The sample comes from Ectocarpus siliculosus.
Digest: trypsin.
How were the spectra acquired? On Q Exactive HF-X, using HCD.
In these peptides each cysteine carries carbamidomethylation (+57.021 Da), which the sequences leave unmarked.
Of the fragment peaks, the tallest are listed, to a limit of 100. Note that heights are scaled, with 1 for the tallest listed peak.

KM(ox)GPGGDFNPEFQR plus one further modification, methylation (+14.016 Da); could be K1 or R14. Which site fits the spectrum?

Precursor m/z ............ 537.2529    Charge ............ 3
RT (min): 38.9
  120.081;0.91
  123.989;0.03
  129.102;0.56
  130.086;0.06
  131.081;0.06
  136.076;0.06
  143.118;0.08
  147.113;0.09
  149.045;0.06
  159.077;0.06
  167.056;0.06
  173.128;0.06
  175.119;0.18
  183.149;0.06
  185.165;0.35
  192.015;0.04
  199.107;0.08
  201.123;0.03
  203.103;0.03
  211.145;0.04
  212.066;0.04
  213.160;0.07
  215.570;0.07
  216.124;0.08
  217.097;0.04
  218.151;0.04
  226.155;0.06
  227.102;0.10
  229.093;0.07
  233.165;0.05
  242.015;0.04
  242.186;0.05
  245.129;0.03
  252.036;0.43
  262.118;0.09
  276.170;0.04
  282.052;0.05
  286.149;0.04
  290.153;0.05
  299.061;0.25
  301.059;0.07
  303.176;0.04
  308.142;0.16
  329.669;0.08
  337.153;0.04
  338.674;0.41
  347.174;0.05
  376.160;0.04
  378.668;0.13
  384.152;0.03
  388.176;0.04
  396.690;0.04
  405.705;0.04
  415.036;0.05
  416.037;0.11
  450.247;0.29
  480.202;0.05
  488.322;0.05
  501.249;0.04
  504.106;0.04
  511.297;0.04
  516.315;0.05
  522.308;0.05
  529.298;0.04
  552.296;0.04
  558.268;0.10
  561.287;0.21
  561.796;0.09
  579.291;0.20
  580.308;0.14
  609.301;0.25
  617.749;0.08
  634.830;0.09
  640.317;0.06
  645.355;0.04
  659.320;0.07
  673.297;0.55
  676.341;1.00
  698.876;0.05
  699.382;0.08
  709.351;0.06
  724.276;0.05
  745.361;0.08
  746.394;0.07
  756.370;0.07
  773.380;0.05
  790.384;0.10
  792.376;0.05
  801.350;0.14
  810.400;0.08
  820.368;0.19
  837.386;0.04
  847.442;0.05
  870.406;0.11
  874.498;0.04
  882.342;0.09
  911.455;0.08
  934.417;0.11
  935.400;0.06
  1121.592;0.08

K(me)M(ox)GPGGDFNPEFQR, with K1 as the site. ion(s): y(5)^2 at 338.674, b(7) at 673.297 and y(5) at 676.341 | fits: K1 | does not fit: R14.

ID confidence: very high
Ion assignments: y(5) = 676.341, immonium F = 120.081, b(7) = 673.297, y(5)^2 = 338.674, y(3) = 450.247, b(7)-64 = 609.301, y(4) = 579.291, b(8) = 820.368, y(1) = 175.119, b(9)-64 = 870.406, b(9) = 934.417, y(6) = 790.384, b(6) = 558.268, internal-PE = 227.102, internal-FN = 262.118, internal-PE-28 = 199.107, y(5)-18^2 = 329.669, b(8)-64 = 756.370, y(5)-17 = 659.320, b(2)-64 = 226.155, a(8) = 792.376, b(3) = 347.174, b(2) = 290.153, b(5) = 501.249, b(7)^2 = 337.153, y(2)-17 = 286.149, y(2) = 303.176